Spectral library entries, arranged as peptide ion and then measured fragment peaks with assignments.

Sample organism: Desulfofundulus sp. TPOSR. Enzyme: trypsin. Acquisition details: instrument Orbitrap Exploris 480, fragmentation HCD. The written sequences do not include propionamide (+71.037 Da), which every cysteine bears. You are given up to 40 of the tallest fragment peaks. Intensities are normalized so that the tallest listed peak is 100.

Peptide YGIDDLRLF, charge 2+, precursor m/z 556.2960
• 110.445 Th, 19
• 126.714 Th, 21
• 136.076 Th, 100 "Y immonium"
• 148.183 Th, 19
• 161.171 Th, 19
• 221.094 Th, 28 "b2"
• 450.102 Th, 19
• 548.359 Th, 66 "y4"
• 594.377 Th, 23
• 663.387 Th, 42 "y5"
• 778.413 Th, 68 "y6"
• 833.600 Th, 19
• 891.501 Th, 36 "y7"
• 948.526 Th, 79 "y8"
• 1077.560 Th, 23
Est. probability: 99%

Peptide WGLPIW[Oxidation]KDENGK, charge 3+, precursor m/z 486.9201
• 119.837 Th, 9
• 120.081 Th, 13
• 129.103 Th, 25 "y1-H2O"
• 130.066 Th, 16
• 132.082 Th, 30
• 133.799 Th, 10
• 143.119 Th, 30
• 147.113 Th, 15 "y1"
• 159.092 Th, 68 "W immonium"
• 169.099 Th, 9
• 170.061 Th, 100
• 175.087 Th, 48
• 175.119 Th, 14
• 183.151 Th, 35 "LP-CO internal"
• 187.146 Th, 17
• 201.125 Th, 12
• 204.135 Th, 10 "y2"
• 211.146 Th, 18 "LP internal"
• 227.083 Th, 17
• 244.109 Th, 15 "b2"
• 318.181 Th, 10 "y3"
• 340.167 Th, 18
• 446.716 Th, 11 "y7²⁺"
• 481.245 Th, 37 "p-NH3³⁺"
• 522.315 Th, 12
• 535.277 Th, 9
• 550.302 Th, 15
• 551.784 Th, 70 "y9²⁺"
• 552.777 Th, 14
• 562.251 Th, 29 "y5"
• 636.834 Th, 17 "y11²⁺"
• 637.336 Th, 25 "y11²⁺+i"
• 658.390 Th, 10
• 690.349 Th, 43 "y6"
• 746.342 Th, 12
• 758.468 Th, 15
• 892.423 Th, 37 "y7"
• 1005.505 Th, 10 "y8"
• 1102.563 Th, 14 "y9"
• 1201.485 Th, 9
Est. probability: 90%

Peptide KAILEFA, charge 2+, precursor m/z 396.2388
• 102.056 Th, 6 "E immonium"
• 120.081 Th, 100 "F immonium"
• 129.103 Th, 7
• 135.430 Th, 2
• 157.133 Th, 2 "AI-CO internal"
• 182.129 Th, 3 "b2-H2O"
• 185.130 Th, 2 "AI internal"
• 197.167 Th, 3
• 200.140 Th, 2 "b2"
• 212.142 Th, 3
• 213.124 Th, 4
• 226.121 Th, 3
• 227.174 Th, 3 "IL internal"
• 231.115 Th, 2
• 231.149 Th, 2
• 233.898 Th, 3
• 234.674 Th, 2
• 237.125 Th, 20 "y2"
• 243.137 Th, 4 "LE internal"
• 286.760 Th, 2
• 295.213 Th, 5 "b3-H2O"
• 297.157 Th, 5
• 305.420 Th, 2
• 311.173 Th, 4
• 313.224 Th, 10 "b3"
• 348.930 Th, 2
• 356.221 Th, 4 "ILE internal"
• 398.316 Th, 3 "a4"
• 424.260 Th, 6
• 426.309 Th, 12 "b4"
• 442.270 Th, 6
• 460.295 Th, 3
• 527.360 Th, 7 "a5"
• 537.339 Th, 5 "b5-H2O"
• 555.352 Th, 37 "b5"
• 571.328 Th, 3
• 589.340 Th, 4
• 674.434 Th, 4
• 702.431 Th, 9
Est. probability: 95%

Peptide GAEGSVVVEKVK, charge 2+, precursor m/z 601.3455
• 101.071 Th, 48 "a2"
• 102.055 Th, 46 "E immonium"
• 110.072 Th, 14
• 120.082 Th, 18
• 129.067 Th, 72 "b2"
• 129.103 Th, 95 "y1-H2O"
• 130.087 Th, 19 "y1-NH3"
• 147.114 Th, 38 "y1"
• 175.120 Th, 58
• 246.157 Th, 47
• 246.185 Th, 17 "y2"
• 258.111 Th, 21 "b3"
• 258.145 Th, 15 "EK internal"
• 374.278 Th, 31 "y3"
• 472.795 Th, 20 "y9²⁺"
• 474.265 Th, 20
• 483.222 Th, 19 "b6-H2O"
• 503.323 Th, 32 "y4"
• 504.241 Th, 18
• 528.309 Th, 32 "y10-H2O²⁺"
• 537.317 Th, 36 "y10²⁺"
• 583.313 Th, 31
• 592.333 Th, 30
• 603.301 Th, 18
• 641.402 Th, 15
• 698.318 Th, 18
• 701.460 Th, 100 "y6"
• 731.367 Th, 23
• 800.531 Th, 42 "y7"
• 846.402 Th, 15
• 887.564 Th, 38 "y8"
• 944.585 Th, 84 "y9"
• 945.577 Th, 34
• 947.437 Th, 18
• 956.399 Th, 28
• 957.439 Th, 19
• 1044.462 Th, 14
• 1055.587 Th, 21 "b11"
• 1072.492 Th, 18
• 1073.628 Th, 17 "y10"
Est. probability: 99%

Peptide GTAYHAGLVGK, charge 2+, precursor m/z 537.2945
• 101.072 Th, 12
• 110.072 Th, 16 "H immonium"
• 129.103 Th, 73 "y1-H2O"
• 130.087 Th, 18 "y1-NH3"
• 136.077 Th, 13 "Y immonium"
• 147.114 Th, 42 "y1"
• 173.093 Th, 24
• 173.129 Th, 88
• 175.120 Th, 15
• 201.089 Th, 29
• 201.123 Th, 35
• 204.136 Th, 26 "y2"
• 212.104 Th, 19 "b3-H2O"
• 234.125 Th, 41
• 240.136 Th, 16
• 258.146 Th, 15
• 274.190 Th, 22
• 310.215 Th, 12
• 311.217 Th, 13
• 428.251 Th, 11
• 437.258 Th, 18
• 492.776 Th, 12
• 493.276 Th, 14
• 528.290 Th, 26 "p-H2O²⁺"
• 544.350 Th, 18 "y6"
• 616.373 Th, 13
• 623.330 Th, 33
• 673.417 Th, 13
• 681.408 Th, 27 "y7"
• 686.332 Th, 16
• 700.381 Th, 11
• 727.385 Th, 16
• 744.478 Th, 13
• 771.386 Th, 12 "b8"
• 799.426 Th, 16
• 811.409 Th, 34
• 831.419 Th, 16
• 855.489 Th, 10
• 870.456 Th, 12 "b9"
• 873.501 Th, 100
Est. probability: 99%

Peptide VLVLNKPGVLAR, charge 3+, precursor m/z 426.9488
• 120.081 Th, 3
• 129.103 Th, 22
• 136.077 Th, 4
• 147.114 Th, 7
• 170.061 Th, 4
• 175.120 Th, 7 "y1"
• 185.166 Th, 64 "a2"
• 198.123 Th, 2
• 201.124 Th, 10
• 209.094 Th, 3
• 213.161 Th, 34 "b2"
• 226.119 Th, 13
• 228.136 Th, 4 "LN internal"
• 243.146 Th, 14 "NK internal"
• 253.121 Th, 2
• 327.205 Th, 4 "VLN internal"
• 339.205 Th, 4
• 370.746 Th, 5 "y7²⁺"
• 408.233 Th, 6
• 419.252 Th, 3 "y8-NH3²⁺"
• 423.259 Th, 2
• 475.797 Th, 4 "y9-NH3²⁺"
• 484.308 Th, 24 "y9²⁺"
• 489.774 Th, 3
• 515.339 Th, 6
• 525.286 Th, 3
• 525.787 Th, 4
• 533.843 Th, 26 "y10²⁺"
• 554.323 Th, 5
• 565.308 Th, 2
• 568.360 Th, 5
• 589.843 Th, 4
• 590.384 Th, 7 "y11²⁺"
• 595.369 Th, 2
• 612.386 Th, 100 "y6"
• 678.398 Th, 3
• 740.480 Th, 10 "y7"
• 837.502 Th, 3 "y8-NH3"
• 854.526 Th, 19 "y8"
• 967.603 Th, 6 "y9"
Est. probability: 99%